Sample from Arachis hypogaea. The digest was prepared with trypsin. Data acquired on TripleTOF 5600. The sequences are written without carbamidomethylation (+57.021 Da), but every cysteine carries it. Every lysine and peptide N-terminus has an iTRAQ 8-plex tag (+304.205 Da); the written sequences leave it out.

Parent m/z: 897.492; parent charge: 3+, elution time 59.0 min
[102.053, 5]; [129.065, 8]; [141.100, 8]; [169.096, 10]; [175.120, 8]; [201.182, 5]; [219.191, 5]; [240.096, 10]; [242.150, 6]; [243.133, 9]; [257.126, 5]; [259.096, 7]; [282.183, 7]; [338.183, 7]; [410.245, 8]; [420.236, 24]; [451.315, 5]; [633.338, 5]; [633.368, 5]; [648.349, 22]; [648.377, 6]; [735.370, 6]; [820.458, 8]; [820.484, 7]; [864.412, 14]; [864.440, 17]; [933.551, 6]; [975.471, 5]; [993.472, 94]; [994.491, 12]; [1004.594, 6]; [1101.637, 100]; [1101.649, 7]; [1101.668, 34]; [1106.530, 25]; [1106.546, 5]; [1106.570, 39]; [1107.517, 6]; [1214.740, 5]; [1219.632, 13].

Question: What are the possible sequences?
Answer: DLDSEELLEQLPALQQLLYR 99%

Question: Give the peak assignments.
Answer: 175.120 y1, 338.183 y2, 820.458 y6, 933.551 y7, 1004.594 y8, 1101.637 y9, 1214.740 y10, 420.236 b1, 648.349 b3, 735.370 b4, 864.412 b5, 993.472 b6, 1106.546 b7, 1219.632 b8, 975.471 b6-H2O, 141.100 internal PA-CO, 169.096 internal PA, 242.150 internal QL, 243.133 internal EL, 257.126 internal QQ, 282.183 internal LPA, 102.053 immonium E